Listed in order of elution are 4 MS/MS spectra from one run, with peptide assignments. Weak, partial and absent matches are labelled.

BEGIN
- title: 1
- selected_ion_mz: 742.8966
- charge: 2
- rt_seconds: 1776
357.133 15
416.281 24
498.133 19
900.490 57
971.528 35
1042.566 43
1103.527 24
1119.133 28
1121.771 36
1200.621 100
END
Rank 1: VGQGTAAGQAVEGIAR - fairly high
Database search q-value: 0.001 | Measured neutral mass: 1483.779 Da
Explained peaks:
1200.621: y13
900.490: y9
1042.566: y11
971.528: y10

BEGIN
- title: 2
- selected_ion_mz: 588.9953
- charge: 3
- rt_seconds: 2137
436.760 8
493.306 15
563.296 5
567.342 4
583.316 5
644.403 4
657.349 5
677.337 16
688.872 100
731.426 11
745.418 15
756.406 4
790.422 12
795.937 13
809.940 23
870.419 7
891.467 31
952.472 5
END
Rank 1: RRPYTVVLFDEIEK - medium; alternatively RRPYSVILFDEIEK - very low
Measured neutral mass: 1763.964 Da
Explained peaks for the leading candidate:
688.872: b11²⁺
809.940: b13²⁺
493.306: b8²⁺
745.418: b12²⁺
795.937: y13-H2O²⁺
436.760: b7²⁺
583.316: precursor-NH3³⁺
657.349: b5-NH3
756.406: b6-NH3

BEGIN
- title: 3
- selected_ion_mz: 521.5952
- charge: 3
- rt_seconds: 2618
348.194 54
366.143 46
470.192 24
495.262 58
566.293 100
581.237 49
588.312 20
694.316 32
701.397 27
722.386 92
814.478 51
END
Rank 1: FW(diox)SQIFGVAFSNK - fairly high
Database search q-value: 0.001 | From protein: Photosystem II D2 protein (psbD, P56761) | Measured neutral mass: 1561.764 Da
Explained peaks:
566.293: y5
722.386: y7
495.262: y4
348.194: y3
581.237: b4
366.143: b2
694.316: b5

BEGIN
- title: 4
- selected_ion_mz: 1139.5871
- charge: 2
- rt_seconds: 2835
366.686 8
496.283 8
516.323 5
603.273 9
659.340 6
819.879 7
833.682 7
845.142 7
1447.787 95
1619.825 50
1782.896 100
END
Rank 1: LDPAVYGDPTSLITW(kyn)EIVER - very low
Measured neutral mass: 2277.160 Da
Explained peaks:
1782.896: y15
1447.787: y12
1619.825: y14
496.283: b5
659.340: b6
516.323: y4

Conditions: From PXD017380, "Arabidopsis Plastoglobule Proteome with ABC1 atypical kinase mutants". The sample was prepared from Arabidopsis thaliana. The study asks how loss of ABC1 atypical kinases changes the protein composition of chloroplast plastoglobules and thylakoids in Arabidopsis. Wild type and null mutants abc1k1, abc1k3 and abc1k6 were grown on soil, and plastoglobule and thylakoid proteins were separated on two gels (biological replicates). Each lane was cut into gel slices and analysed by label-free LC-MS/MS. Conditions of this sample: strain: Col-0; time: 2.5 weeks growth; medium: soil, 16 hour photoperiod. Digestion enzyme: trypsin. The mass spectrometer used for acquisition was Q Exactive.